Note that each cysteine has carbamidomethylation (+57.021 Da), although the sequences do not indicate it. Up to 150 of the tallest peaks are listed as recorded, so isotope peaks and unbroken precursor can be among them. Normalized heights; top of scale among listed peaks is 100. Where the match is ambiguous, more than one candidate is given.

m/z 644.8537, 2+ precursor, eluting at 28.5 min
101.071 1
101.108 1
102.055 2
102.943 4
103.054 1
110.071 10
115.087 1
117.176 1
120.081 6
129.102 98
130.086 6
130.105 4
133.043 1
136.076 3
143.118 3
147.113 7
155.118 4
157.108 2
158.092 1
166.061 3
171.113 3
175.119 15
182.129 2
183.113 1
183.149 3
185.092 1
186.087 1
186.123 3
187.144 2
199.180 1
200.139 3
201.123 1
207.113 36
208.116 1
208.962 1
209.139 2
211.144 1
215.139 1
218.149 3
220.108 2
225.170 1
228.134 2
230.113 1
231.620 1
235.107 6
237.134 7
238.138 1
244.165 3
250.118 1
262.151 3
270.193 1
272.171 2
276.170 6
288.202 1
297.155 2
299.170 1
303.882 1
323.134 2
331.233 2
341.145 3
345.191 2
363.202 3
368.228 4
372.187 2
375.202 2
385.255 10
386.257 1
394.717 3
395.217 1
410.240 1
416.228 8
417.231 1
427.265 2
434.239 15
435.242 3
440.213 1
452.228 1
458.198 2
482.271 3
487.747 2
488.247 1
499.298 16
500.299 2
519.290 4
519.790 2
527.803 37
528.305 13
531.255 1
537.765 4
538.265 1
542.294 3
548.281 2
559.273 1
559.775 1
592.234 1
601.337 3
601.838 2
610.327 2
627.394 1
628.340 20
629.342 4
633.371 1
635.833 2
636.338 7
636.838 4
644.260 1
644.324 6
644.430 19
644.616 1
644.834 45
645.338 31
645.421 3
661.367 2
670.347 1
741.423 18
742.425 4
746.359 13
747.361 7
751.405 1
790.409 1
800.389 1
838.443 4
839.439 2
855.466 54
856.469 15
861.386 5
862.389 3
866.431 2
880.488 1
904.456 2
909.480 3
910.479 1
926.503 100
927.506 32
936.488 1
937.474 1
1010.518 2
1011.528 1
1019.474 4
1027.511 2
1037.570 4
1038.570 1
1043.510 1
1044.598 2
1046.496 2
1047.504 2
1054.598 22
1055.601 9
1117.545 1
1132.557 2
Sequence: SFKANLENPIR (0.99)
Mods: none
Calculated monoisotopic mass: 1287.6935 Da
Intensity explained: 58%
Cleavages seen: 10 of 10
Source protein: Pyruvate dehydrogenase protein X component, mitochondrial (PDHX, O00330)
Neutral mass: 1287.693 Da
Interpreted peaks:
| m/z | ion |
|---|---|
| 101.11 | imm(K) |
| 102.06 | imm(E) |
| 120.08 | imm(F) |
| 157.11 | y1-H2O |
| 158.09 | y1-NH3 |
| 175.12 | y1 |
| 183.15 | int(PI-CO) |
| 186.09 | int(AN) |
| 200.14 | int(KA) |
| 207.11 | a2 |
| 208.12 | a2 M+1 |
| 211.14 | int(PI) |
| 228.13 | int(NL) |
| 235.11 | b2 |
| 270.19 | y2-H2O |
| 276.17 | int(FK) |
| 288.20 | y2 |
| 299.17 | int(ANL) |
| 323.13 | int(ENP-H2O) |
| 341.15 | int(ENP) |
| 345.19 | b3-H2O |
| 363.20 | b3 |
| 368.23 | y3-NH3 |
| 385.26 | y3 |
| 386.26 | y3 M+1 |
| 416.23 | b4-H2O |
| 417.23 | b4-H2O M+1 |
| 427.27 | int(KANL) |
| 434.24 | b4 |
| 435.24 | b4 M+1 |
| 482.27 | y4-NH3 |
| 499.30 | y4 |
| 500.30 | y4 M+1 |
| 519.29 | y9-NH3^2+ |
| 519.79 | y9-NH3^2+ M+1 |
| 527.80 | y9^2+ |
| 528.31 | y9^2+ M+1 |
| 531.26 | b5-NH3 |
| 548.28 | b5 |
| 601.34 | y10^2+ |
| 601.84 | y10^2+ M+1 |
| 610.33 | y5-H2O |
| 628.34 | y5 |
| 629.34 | y5 M+1 |
| 633.37 | a6 |
| 636.34 | parent-NH3^2+ |
| 636.84 | parent-NH3^2+ M+1 |
| 661.37 | b6 |
| 741.42 | y6 |
| 742.43 | y6 M+1 |
| 790.41 | b7 |
| 838.44 | y7-NH3 |
| 855.47 | y7 |
| 856.47 | y7 M+1 |
| 904.46 | b8 |
| 909.48 | y8-NH3 |
| 910.48 | y8-NH3 M+1 |
| 926.50 | y8 |
| 927.51 | y8 M+1 |
| 1037.57 | y9-NH3 |
| 1038.57 | y9-NH3 M+1 |
| 1054.60 | y9 |
| 1055.60 | y9 M+1 |

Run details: The sample derives from Homo sapiens. Sample details: material: right atrium biopsy; clinical group: mitral valve regurgitation; fraction: 5. enzyme=trypsin. Acquired on Q Exactive with HCD.